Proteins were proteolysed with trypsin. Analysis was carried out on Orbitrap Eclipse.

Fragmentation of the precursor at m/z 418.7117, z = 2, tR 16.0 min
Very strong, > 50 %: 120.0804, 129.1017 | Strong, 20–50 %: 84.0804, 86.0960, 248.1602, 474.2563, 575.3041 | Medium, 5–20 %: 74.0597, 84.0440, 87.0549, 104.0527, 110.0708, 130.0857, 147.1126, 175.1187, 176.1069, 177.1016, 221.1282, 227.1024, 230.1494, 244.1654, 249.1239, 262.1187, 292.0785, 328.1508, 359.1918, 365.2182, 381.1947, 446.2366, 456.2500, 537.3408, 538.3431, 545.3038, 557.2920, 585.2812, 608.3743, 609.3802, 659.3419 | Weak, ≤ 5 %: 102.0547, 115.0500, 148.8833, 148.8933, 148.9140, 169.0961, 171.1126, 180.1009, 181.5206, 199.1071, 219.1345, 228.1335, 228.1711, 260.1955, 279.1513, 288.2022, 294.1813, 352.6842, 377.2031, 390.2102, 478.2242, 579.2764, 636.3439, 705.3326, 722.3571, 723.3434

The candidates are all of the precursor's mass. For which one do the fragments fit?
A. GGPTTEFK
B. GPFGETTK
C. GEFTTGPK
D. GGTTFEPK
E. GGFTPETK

E; GGFTPETK. Per candidate, the matched b and y ions number 3 for A, 2 for B, 2 for C, 3 for D and 7 for E.

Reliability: almost certain, 99%
Peak identities:
147.1126 → y1
248.1602 → y2
377.2031 → y3
474.2563 → y4
575.3041 → y5
115.0500 → b2
262.1187 → b3
129.1017 → y1-H2O
130.0857 → y1-NH3
230.1494 → y2-H2O
359.1918 → y3-H2O
456.2500 → y4-H2O
557.2920 → y5-H2O
279.1513 → y5-H2O²⁺
352.6842 → y6-H2O²⁺
381.1947 → y7-H2O²⁺
87.0549 → a2
171.1126 → internal TP-CO
199.1071 → internal TP
221.1282 → internal FT-CO
227.1024 → internal PE
249.1239 → internal FT
328.1508 → internal TPE
74.0597 → imm(T)
84.0440 → imm(E-H2O)
84.0804 → imm(K-NH3)
102.0547 → imm(E)
120.0804 → imm(F)